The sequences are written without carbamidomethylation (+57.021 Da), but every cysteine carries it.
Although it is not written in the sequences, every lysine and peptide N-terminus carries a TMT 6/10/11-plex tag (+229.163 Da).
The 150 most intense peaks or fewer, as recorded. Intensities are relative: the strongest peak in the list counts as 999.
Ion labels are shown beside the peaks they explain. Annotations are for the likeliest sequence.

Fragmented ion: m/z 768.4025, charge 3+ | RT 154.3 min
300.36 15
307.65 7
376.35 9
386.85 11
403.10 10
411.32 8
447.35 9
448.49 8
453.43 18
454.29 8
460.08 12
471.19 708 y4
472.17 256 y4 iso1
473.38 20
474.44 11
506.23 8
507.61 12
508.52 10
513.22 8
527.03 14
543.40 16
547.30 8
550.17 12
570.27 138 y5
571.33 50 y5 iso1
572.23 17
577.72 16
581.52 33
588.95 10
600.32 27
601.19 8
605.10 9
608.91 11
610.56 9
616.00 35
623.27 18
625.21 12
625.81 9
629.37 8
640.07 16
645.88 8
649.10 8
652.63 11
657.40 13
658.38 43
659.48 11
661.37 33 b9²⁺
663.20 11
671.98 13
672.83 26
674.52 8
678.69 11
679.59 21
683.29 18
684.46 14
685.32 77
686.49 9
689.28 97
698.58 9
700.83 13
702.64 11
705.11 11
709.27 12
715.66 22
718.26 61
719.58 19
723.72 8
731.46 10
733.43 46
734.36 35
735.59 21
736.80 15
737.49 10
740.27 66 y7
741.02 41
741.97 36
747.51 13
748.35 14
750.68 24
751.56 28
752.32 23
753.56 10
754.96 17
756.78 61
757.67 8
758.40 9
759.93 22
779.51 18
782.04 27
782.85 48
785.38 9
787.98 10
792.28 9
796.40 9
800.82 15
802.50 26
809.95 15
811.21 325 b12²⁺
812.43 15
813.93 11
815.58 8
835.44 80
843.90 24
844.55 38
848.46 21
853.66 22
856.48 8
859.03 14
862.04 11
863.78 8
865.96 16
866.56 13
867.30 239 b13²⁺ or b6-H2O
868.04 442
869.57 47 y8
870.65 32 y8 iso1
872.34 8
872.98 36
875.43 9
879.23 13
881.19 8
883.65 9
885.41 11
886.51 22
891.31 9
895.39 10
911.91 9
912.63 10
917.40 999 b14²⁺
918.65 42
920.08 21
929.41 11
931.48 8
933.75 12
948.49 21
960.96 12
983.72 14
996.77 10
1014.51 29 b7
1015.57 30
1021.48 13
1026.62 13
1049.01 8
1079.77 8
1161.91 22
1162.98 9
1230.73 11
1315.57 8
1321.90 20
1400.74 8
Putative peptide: AQLDDLEFCLEGLVPAQR - firm
Formula: C98[13C]4H164N25[15N]O32S; Explained intensity: 51%; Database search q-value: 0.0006; Protein match: Wings apart-like protein C-terminal domain-containing protein (PAPYR_5968, A0ABQ8UGA5); Protein positions: 176-193; Species: Paratrimastix pyriformis; Neutral mass: 2302.186 Da; Stretches of unproven order: A1-E7, F8-C9, P15-R18

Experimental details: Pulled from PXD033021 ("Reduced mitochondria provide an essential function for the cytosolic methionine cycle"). Species sampled: Paratrimastix pyriformis. Sample conditions: material: cells; tmt channels: differential centrifugation subcellular fractions (LOPIT). Digested with trypsin. Peptides were fragmented with CID and the spectra were recorded on Orbitrap Fusion. Fragment m/z values are accurate only to about 0.5.